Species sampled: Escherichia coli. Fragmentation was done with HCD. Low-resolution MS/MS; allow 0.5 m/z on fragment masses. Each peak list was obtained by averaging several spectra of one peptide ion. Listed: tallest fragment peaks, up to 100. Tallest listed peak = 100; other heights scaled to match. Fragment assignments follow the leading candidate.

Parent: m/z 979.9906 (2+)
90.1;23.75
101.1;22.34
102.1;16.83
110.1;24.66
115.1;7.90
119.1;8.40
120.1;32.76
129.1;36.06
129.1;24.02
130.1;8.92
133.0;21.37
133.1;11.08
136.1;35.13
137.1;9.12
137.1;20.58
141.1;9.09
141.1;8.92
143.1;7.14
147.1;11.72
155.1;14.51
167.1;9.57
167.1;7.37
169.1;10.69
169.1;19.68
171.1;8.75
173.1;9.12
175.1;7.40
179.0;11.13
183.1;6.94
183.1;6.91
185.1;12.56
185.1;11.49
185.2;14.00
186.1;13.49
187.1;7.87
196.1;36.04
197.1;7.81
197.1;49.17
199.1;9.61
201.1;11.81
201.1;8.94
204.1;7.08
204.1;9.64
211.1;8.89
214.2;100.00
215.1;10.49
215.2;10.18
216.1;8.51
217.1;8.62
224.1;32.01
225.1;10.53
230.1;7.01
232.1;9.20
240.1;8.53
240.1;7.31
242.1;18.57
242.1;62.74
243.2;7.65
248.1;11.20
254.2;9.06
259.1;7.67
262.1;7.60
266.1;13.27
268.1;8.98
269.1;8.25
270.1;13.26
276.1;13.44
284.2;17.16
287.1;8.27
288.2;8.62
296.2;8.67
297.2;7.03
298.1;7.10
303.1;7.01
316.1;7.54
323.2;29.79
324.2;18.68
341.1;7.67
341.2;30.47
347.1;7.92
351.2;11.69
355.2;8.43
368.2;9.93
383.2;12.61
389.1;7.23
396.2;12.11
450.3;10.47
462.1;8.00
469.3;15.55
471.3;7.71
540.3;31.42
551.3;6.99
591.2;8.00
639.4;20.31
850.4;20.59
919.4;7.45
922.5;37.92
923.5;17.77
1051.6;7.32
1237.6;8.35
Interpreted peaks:
462.1	y4+
242.1	b2+ +QI
341.2	b3+ +V
230.1	y2-NH3+
224.1	b2-H2O+
323.2	b3-H2O+
551.3	b5-H2O+
101.1	a1+
214.2	a2+
Sequence: QIVLN[Deamidated]C[Carbamidomethyl]GEEPSVVANTVK[Deamidated]
Match probability: 0.35
Alternatives: QIVLNC[Carbamidomethyl]GEEPSVVAN[Deamidated]TVK[Deamidated] 0.25; other 0.40
The fragments leave the site open.